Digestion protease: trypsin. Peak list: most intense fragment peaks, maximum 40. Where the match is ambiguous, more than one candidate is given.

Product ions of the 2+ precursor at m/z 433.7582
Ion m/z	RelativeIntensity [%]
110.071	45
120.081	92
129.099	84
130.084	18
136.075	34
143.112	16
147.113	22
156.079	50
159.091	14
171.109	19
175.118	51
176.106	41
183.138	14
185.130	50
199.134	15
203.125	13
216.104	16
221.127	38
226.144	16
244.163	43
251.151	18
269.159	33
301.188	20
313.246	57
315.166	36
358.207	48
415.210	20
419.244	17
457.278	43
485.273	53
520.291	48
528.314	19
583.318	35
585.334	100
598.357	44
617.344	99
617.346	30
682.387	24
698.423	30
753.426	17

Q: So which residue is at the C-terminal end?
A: Histidine, written H.

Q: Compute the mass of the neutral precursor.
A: M = (m/z − 1.00728) × 2 = 865.502 Da.

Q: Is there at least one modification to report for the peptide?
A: No reportable modification.

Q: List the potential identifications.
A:
#1 LAVSQVIH | 98%

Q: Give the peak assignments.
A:
mz,ion
110.071,immonium H
156.079,y1
185.130,b2
251.151,y2-H2O
269.159,y2
315.166,internal VSQ
583.318,y5
598.357,b6
682.387,y6
753.426,y7

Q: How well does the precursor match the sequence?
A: The calculated value is m/z 433.7584, and the resulting error is -0.4 ppm.

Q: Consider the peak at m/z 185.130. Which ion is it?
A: Ion b2 is the peak at m/z 185.130: the first 2 residues (LA), charge 1+.

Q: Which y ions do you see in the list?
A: y1, y2, y5, y6 and y7.

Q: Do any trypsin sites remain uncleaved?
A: No missed sites.